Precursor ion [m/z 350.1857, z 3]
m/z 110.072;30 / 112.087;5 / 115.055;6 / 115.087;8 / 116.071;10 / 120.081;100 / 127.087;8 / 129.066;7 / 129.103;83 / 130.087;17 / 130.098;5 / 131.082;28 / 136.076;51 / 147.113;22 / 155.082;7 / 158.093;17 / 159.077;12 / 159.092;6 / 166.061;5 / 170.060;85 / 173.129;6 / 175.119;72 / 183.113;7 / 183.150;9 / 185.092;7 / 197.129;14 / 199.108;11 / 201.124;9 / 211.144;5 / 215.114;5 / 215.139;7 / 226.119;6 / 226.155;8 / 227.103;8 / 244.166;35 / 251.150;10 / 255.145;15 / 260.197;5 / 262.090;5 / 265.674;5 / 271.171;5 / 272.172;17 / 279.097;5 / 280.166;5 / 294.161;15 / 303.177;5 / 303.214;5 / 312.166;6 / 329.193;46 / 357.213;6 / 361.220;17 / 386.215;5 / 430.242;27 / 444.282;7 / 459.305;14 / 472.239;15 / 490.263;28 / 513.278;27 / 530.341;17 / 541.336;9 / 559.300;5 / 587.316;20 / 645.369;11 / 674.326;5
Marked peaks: 175.119 -> y1, 272.172 -> y2, 329.193 -> y3, 430.242 -> y4, 357.213 -> b3, 472.239 -> b4, 158.093 -> y1-NH3, 255.145 -> y2-NH3, 312.166 -> y3-NH3, 559.300 -> y5-H2O, 674.326 -> y6-H2O, 211.144 -> b2-NH3, 112.087 -> imm(R-NH3), 120.081 -> imm(F)
What it could be:
1. KVEDFTGPR | firm
PTMs: none
Precursor mass error: +0.3 ppm
Share of listed intensity explained: 32%
Bonds covered: 6 of 8
Protein: Adipocyte-related X-chromosome expressed sequence 1 (Arxes1, C0HK79)
Residues: 50-58
Taxon: Mus musculus
Residues whose order the peaks leave open: K1-E3

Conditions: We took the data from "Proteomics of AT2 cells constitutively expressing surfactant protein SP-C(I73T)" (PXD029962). This sample is of Mus musculus origin. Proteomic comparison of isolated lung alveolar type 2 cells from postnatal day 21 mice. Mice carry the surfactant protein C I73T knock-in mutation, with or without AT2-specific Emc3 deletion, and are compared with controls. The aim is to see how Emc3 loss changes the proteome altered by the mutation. Sample details: strain: C57BL/6J; material: isolated lung alveolar type 2 cells; genotype: wild type (WT/CreERT). Enzymatic digestion was performed using trypsin. The instrument in this experiment was Q Exactive HF; ions were fragmented by HCD.